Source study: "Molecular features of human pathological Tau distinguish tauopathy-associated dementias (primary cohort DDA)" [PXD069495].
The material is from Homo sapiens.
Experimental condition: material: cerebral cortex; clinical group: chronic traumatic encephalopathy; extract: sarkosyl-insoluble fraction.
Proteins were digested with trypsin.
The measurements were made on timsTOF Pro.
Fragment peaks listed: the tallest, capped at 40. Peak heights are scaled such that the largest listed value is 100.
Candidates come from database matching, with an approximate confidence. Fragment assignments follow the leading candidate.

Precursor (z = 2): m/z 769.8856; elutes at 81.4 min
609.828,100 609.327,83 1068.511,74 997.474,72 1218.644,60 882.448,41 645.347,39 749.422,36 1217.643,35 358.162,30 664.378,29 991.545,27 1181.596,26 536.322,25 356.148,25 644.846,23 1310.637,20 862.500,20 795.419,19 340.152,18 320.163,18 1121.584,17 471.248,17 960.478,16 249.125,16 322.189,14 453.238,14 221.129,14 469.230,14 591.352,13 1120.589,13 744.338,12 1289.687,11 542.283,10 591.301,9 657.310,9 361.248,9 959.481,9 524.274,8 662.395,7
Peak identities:
- 322.189: y2 +FR
- 536.322: y4 +TL
- 664.378: y5 +Q
- 795.419: y6 +M
- 882.448: y7 +S
- 997.474: y8 +D
- 1068.511: y9 +A
- 1181.596: y10 +L
- 591.301: y10^2
- 1310.637: y11 +E
- 358.162: b3 +EVE
- 471.248: b4 +L
- 542.283: b5 +A
- 657.310: b6 +D
- 744.338: b7 +S
- 340.152: b3-18
- 453.238: b4-18
- 524.274: b5-18
Plausible peptides:
1. EVELADSMQTLFR, 0.99
PTMs: none; Formula: C66H107N17O23S; Calculated monoisotopic mass: 1537.7446 Da; Error: +7.8 ppm; Share of listed intensity explained: 43%; Bonds covered: 9 of 12; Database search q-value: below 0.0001; From protein: Neurofibromin (NF1, P21359); Position in protein: 1264-1276; Organism: Homo sapiens
Looks chimeric with: TFAPEEISAMVLTK (2+), giving b2 249.125, b3 320.163, y3 361.248, y5 591.352, y6 662.395, y7 749.422, y9 991.545, y10 1120.589, y11 1217.643